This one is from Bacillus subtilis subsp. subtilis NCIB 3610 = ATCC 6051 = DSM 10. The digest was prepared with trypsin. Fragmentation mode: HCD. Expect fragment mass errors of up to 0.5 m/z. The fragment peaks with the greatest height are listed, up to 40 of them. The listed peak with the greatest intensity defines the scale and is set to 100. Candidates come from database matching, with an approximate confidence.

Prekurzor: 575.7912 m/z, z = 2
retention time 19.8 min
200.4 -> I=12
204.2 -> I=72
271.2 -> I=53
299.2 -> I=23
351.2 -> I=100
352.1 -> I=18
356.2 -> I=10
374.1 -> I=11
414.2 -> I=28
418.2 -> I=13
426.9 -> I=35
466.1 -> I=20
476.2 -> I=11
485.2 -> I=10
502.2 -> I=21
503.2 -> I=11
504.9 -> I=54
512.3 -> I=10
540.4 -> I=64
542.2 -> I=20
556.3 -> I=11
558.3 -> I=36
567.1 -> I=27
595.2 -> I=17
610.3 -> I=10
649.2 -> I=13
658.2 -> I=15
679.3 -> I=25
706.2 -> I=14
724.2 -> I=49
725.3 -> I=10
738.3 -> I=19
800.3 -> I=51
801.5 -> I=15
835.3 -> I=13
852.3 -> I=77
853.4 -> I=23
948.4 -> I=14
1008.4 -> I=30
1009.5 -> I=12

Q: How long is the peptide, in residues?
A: 11 residues long.

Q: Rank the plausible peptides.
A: AAGVKEEDFGK
Certainty: 0.99

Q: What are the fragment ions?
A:
351.2	y3
852.3	y7
204.2	y2
540.4	y10++
504.9	y9++
271.2	a4
800.3	b8
724.2	y6
426.9	y7++
1008.4	y9
299.2	b4
853.4	y7 M+1
466.1	y4
352.1	y3 M+1
595.2	y5
706.2	y6-H2O
835.3	y7-NH3
1009.5	y9 M+1
476.2	y8++
556.3	b6
725.3	y6 M+1